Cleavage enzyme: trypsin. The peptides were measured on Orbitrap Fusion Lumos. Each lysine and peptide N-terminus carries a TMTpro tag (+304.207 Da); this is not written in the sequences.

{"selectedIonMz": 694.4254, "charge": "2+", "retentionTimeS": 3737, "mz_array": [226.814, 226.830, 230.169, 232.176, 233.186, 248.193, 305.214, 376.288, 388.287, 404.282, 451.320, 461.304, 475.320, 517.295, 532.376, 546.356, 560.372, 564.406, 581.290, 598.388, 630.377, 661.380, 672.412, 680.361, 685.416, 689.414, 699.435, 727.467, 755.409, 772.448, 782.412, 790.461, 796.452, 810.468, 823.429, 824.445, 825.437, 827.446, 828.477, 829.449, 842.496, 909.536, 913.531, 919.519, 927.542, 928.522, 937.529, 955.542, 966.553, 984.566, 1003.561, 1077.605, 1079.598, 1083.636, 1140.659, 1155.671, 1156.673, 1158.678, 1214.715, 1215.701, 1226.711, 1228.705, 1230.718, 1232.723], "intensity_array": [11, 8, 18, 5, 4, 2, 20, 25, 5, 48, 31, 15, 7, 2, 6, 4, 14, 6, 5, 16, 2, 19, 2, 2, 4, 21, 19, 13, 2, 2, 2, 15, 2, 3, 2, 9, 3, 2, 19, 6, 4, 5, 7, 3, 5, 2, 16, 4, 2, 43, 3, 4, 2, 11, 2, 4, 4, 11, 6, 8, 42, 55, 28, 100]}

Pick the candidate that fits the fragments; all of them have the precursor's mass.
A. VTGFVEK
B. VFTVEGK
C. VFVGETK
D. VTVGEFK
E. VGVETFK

Answer: E
Match counts for b and y ions: 4 for A, 4 for B, 4 for C, 6 for D and 12 for E.

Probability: 0.98
Identified fragments: [(305.21, "tag ion"), (376.29, "a_1"), (404.28, "b_1"), (451.32, "y_1"), (461.30, "b_2"), (532.38, "a_3"), (560.37, "b_3"), (598.39, "y_2"), (685.42, "precursor-H2O²⁺"), (689.41, "b_4"), (699.44, "y_3"), (772.45, "b_5-H2O"), (790.46, "b_5"), (810.47, "y_4-H2O"), (828.48, "y_4"), (909.54, "y_5-H2O"), (919.52, "b_6-H2O"), (927.54, "y_5"), (937.53, "b_6"), (966.55, "y_6-H2O"), (984.57, "y_6")]